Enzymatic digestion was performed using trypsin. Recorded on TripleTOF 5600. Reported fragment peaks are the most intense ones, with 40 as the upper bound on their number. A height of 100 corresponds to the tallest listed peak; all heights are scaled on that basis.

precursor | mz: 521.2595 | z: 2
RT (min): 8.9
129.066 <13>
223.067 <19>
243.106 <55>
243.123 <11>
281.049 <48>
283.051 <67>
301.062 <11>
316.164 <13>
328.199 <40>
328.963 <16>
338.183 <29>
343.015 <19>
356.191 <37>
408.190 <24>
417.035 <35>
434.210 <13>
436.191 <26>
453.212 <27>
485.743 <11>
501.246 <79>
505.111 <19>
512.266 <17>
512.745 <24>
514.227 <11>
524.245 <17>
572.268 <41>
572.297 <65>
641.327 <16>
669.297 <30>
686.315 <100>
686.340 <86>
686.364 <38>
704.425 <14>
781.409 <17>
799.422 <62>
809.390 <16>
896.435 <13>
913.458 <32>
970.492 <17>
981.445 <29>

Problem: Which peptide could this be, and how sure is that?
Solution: AGNLNAYYR
Reliability: 99%

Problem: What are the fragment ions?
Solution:
ion	m/z
b2	129.066
b3	243.106
a4	328.199
y2	338.183
b4	356.191
b5-NH3	453.212
y8++	485.743
y3	501.246
precursor-NH3++	512.745
b6-NH3	524.245
y5-NH3	669.297
y5	686.315
y6	799.422
y7-NH3	896.435
y7	913.458
y8	970.492

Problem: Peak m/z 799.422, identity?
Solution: mz=799.422; ion=y6; description=the last 6 residues (LNAYYR), charge 1+

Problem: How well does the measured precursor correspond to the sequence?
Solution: Calculated m/z 521.2592 implies an error of +0.5 ppm.

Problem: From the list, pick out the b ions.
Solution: b2, b3 and b4.

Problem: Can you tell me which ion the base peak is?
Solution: Peak m/z 686.315 -> y5: the last 5 residues (NAYYR), charge 1+.